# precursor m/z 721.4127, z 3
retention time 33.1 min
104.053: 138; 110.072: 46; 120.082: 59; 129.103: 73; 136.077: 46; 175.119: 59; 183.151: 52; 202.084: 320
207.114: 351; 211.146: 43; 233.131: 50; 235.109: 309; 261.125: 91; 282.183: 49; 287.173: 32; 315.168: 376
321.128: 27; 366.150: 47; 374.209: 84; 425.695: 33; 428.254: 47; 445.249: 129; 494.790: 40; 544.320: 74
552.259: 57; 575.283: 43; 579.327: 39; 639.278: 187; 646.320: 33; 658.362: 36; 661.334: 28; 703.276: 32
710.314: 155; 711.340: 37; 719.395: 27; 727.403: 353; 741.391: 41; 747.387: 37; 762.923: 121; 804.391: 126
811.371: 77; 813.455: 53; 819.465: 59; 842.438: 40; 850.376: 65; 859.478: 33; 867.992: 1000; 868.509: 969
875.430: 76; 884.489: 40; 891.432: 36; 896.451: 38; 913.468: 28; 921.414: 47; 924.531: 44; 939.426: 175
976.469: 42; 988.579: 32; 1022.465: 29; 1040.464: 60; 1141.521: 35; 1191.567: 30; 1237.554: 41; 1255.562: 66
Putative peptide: SNLLPLAPVGPDAAARPYLAR (very likely)
Modified residues: none
Elemental formula: C98H160N28O27
Calculated monoisotopic mass: 2161.2008 Da
Precursor mass error: +7.2 ppm
Share of listed intensity explained: 40%
Cleavages seen: 8 of 20
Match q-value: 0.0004
Neutral mass: 2161.216 Da
Order taken from the database: S1-N2, P8-D12, A13-A20
Annotated peaks: 136.077 (imm. Y) | 175.119 (y1) | 202.084 (b2) | 282.183 (internal PLA) | 287.173 (a3) | 315.168 (b3) | 374.209 (internal PYL) | 428.254 (b4) | 445.249 (internal PYLA) | 494.790 (y9(2+)) | 727.403 (y14(2+)) | 762.923 (y15(2+)) | 819.465 (y16(2+)) | 859.478 (y17-NH3(2+)) | 867.992 (y17(2+)) | 924.531 (y18(2+)) | 988.579 (y9)

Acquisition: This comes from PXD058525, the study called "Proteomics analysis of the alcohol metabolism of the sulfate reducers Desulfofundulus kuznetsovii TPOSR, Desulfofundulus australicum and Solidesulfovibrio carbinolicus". Recorded for this sample: material: cells; genotype: wild type; treatment: electron donor: methanol; dose: 20 mM; medium: sulfate basal medium with cobalt and vitamin B12; time: mid-exponential phase. The digest was prepared with trypsin. Acquisition: HCD on Orbitrap Exploris 480.